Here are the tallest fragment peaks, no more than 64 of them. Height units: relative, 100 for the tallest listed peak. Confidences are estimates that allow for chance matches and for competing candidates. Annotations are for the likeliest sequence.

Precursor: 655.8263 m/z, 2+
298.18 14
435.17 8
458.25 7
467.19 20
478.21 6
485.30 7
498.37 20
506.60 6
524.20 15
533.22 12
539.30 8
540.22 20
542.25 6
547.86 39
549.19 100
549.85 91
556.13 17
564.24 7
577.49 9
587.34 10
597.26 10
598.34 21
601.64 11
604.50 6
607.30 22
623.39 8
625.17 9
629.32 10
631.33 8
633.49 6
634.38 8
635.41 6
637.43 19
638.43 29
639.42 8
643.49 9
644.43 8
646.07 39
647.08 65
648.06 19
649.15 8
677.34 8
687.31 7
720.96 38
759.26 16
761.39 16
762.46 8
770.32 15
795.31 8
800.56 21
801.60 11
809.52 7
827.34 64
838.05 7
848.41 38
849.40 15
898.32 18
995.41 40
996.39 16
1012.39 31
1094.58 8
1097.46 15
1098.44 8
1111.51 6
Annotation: 533.22 [y_4]; 761.39 [y_6 +LD]; 848.41 [y_7 +S]; 995.41 [y_8 +F]; 498.37 [y_8²⁺]; 1094.58 [y_9 +V]; 547.86 [y_9²⁺]; 598.34 [y_10²⁺ +T]; 631.33 [y_5-NH3]; 298.18 [b_3-H2O]; 435.17 [a_4]; 647.08 [precursor-H2O²⁺]; 762.46 [y_6 M+1]; 849.40 [y_7 M+1]; 996.39 [y_8 M+1]
Putative IDs:
* DTVFSLDEKEK (high, 99%)
Formula: C57H91N13O22
Calculated mass: 1309.6402 Da
Precursor error: -1.6 ppm
Matched intensity: 28%
Backbone bonds with an ion: 6 of 10
Precursor neutral mass: 1309.638 Da
Order taken from the database: L6-D7, E8-K11

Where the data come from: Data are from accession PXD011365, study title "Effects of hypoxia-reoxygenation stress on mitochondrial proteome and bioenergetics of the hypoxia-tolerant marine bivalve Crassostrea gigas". The material is from Magallana gigas. Sample details: material: gill mitochondria; extract: phosphoprotein-enriched mitochondrial proteins. Protein digestion was performed with trypsin. MS2 resolution: low (0.5 m/z tolerance).